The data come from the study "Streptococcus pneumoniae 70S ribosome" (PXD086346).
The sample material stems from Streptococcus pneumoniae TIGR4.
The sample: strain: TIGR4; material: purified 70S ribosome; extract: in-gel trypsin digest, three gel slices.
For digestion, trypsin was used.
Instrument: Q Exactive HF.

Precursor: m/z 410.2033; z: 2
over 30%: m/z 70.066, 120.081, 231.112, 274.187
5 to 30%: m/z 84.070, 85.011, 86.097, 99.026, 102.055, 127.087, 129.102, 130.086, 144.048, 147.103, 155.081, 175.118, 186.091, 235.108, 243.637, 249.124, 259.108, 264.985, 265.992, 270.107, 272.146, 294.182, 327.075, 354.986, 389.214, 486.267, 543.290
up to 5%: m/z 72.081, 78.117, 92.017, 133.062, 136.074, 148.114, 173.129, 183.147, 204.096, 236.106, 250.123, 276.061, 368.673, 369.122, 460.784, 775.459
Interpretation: EFGPDVR
Confidence: very strong
Chemical formula: C36H54N10O12 | Calculated monoisotopic mass: 818.3923 Da | Mass error: -0.3 ppm | Intensity explained: 55% | Bonds covered: 5 of 6 | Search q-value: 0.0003 | Protein's organism: Streptococcus pneumoniae | Neutral mass: 818.392 Da | Order not fixed by the main ion series: E1-F2
Annotated peaks: 70.066: imm P | 72.081: imm V | 102.055: a1 | 120.081: imm F | 127.087: internal GP-CO | 155.081: internal GP | 175.118: y1 | 243.637: y4^2 | 249.124: a2 | 259.108: b2-H2O | 270.107: internal GPD | 272.146: y5^2 | 274.187: y2 | 389.214: y3 | 486.267: y4 | 543.290: y5